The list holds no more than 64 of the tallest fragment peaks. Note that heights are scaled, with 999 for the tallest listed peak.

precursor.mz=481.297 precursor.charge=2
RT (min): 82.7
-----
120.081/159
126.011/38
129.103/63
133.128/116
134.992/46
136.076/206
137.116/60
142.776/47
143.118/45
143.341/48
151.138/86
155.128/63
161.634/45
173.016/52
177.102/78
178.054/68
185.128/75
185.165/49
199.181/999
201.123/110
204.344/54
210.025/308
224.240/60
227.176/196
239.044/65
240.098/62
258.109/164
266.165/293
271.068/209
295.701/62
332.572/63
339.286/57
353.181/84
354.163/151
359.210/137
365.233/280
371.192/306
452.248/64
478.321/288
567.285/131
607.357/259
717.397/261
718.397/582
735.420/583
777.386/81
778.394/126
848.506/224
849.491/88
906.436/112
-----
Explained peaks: y(1) = 151.138, y(2) = 266.165, y(3) = 365.233, y(4) = 478.321, y(5) = 607.357, y(6) = 735.420, y(7) = 848.506, b(2) = 227.176, y(1)-H2O = 133.128, y(6)-H2O = 717.397, y(6)-NH3 = 718.397, y(6)-H2O++ = 359.210, a(2) = 199.181, internal-QE-H2O = 240.098, internal-QE = 258.109, internal-IQE-H2O = 353.181, internal-IQE = 371.192
Peptide: LIQEIVDK[Label:2H(4)]
Est. probability: 99%
PTMs: a SILAC label on K8
Formula: C43H72[2H]4N10O14
Calculated mass: 960.5794 Da
Share of listed intensity explained: 63%
Backbone bonds with an ion: 7 of 7
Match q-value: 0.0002
Source protein: Fragile X messenger ribonucleoprotein 1 (FMR1, Q06787)
Protein positions: 303-310
Organism: Homo sapiens

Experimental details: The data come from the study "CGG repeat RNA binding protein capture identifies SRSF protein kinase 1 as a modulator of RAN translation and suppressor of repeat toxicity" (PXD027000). Source species: Homo sapiens. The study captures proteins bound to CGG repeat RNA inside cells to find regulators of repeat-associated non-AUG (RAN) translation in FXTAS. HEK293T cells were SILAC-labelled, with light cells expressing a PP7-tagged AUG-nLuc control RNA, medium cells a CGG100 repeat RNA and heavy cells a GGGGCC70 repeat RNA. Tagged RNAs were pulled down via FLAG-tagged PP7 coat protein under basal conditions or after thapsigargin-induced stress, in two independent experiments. Sample details: strain: HEK293T; material: cells; extract: FLAG pull-down of PP7-tagged RNA. The protease used was trypsin. Instrument: Orbitrap Fusion, HCD.